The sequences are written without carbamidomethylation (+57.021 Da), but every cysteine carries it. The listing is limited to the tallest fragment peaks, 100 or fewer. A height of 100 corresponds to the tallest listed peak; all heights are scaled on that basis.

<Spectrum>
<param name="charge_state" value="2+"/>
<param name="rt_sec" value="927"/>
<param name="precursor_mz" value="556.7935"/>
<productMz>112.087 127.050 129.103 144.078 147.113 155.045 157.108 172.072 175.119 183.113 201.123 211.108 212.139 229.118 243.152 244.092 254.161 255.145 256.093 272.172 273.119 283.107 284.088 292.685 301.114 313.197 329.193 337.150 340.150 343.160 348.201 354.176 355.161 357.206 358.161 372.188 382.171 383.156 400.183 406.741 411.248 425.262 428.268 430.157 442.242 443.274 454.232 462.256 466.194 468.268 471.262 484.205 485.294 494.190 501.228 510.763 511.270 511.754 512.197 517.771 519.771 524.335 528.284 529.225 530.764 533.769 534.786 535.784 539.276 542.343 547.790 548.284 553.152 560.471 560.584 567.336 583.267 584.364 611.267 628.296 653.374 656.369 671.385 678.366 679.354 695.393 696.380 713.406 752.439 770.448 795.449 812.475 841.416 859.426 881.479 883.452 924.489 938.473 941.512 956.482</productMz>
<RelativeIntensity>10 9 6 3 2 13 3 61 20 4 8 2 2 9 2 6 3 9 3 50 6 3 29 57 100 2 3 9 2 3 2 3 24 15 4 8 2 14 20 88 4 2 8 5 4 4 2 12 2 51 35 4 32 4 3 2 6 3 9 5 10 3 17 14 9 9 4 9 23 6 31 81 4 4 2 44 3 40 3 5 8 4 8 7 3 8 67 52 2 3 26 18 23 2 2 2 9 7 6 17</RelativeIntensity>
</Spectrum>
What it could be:
- GNEVEVGRPR [99%]
Mods: none; Chemical formula: C45H77N17O16; Share of listed intensity explained: 82%; Residues the ladder does not order: G7-R8
Labelled peaks: 112.087 R-NH3 immonium, 144.078 a2, 155.045 b2-NH3, 157.108 y1-H2O, 172.072 b2, 175.119 y1, 201.123 internal EV-CO, 211.108 internal EV-H2O, 229.118 internal EV, 244.092 internal NE, 254.161 y2-H2O, 255.145 y2-NH3, 272.172 y2, 273.119 a3, 283.107 b3-H2O, 284.088 b3-NH3, 292.685 y5 2+, 301.114 b3, 313.197 internal VGR, 340.150 internal EVE-H2O, 343.160 internal NEV, 348.201 y6-H2O 2+, 357.206 y6 2+, 358.161 internal EVE, 372.188 a4, 382.171 b4-H2O, 383.156 b4-NH3, 400.183 b4, 406.741 y7 2+, 411.248 y3-NH3, 442.242 internal EVGR, 462.256 y8-H2O 2+, 468.268 y4-NH3, 471.262 y8 2+, 485.294 y4, 501.228 a5, 512.197 b5-NH3, 519.771 y9-NH3 2+, 528.284 y9 2+, 529.225 b5, 547.790 prec-H2O 2+, 548.284 prec-NH3 2+, 567.336 y5-NH3, 584.364 y5, 611.267 b6-NH3, 628.296 b6, 695.393 y6-H2O, 696.380 y6-NH3, 713.406 y6, 795.449 y7-NH3, 812.475 y7, 841.416 b8, 924.489 y8-NH3, 938.473 b9, 941.512 y8

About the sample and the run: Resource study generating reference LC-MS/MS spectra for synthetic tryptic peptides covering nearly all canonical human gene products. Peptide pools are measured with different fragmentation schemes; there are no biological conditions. Sample details: run type: standard. Ions fragmented via HCD. The peptides are synthetic standards.